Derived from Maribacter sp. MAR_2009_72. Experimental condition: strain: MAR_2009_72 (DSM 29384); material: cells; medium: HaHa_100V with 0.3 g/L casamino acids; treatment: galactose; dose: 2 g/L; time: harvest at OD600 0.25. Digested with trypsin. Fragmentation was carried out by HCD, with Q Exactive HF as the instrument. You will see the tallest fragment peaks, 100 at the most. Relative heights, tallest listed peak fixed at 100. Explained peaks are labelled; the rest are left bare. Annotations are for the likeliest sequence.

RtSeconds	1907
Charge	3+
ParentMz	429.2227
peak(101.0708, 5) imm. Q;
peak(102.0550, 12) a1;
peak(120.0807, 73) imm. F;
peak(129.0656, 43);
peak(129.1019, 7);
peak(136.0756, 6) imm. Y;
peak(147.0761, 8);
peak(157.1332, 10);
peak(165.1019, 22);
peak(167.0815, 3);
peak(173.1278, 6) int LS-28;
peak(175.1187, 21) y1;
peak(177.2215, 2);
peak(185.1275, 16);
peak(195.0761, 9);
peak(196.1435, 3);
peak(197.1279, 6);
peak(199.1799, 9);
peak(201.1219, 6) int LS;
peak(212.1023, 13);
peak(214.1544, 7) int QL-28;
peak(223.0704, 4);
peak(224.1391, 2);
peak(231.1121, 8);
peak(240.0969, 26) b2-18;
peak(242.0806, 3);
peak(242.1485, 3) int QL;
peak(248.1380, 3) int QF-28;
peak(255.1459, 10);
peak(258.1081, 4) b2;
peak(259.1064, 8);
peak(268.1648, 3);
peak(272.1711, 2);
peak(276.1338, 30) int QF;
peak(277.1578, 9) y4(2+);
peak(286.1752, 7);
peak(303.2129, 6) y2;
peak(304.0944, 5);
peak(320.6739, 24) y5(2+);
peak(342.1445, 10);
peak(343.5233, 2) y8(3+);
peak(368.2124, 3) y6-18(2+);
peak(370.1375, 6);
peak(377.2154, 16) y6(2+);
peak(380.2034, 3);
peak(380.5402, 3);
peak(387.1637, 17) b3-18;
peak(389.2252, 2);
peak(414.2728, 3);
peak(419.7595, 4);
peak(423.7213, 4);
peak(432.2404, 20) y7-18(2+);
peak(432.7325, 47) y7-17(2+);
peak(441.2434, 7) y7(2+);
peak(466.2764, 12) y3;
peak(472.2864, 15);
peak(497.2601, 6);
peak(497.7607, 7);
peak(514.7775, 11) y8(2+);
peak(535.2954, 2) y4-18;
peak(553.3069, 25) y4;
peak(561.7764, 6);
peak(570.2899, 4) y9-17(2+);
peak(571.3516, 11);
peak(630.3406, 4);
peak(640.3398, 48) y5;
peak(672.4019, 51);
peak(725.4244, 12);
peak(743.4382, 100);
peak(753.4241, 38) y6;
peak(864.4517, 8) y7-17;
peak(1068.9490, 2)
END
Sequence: EQFQLSSYKR
Assignment confidence: 99%
Monoisotopic mass: 1284.6463 Da
Precursor error: +0.0 ppm
Intensity explained: 53%
Backbone bonds with an ion: 8 of 9
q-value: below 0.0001
Neutral mass: 1284.646 Da
Order not shown by the fragments: E1-Q2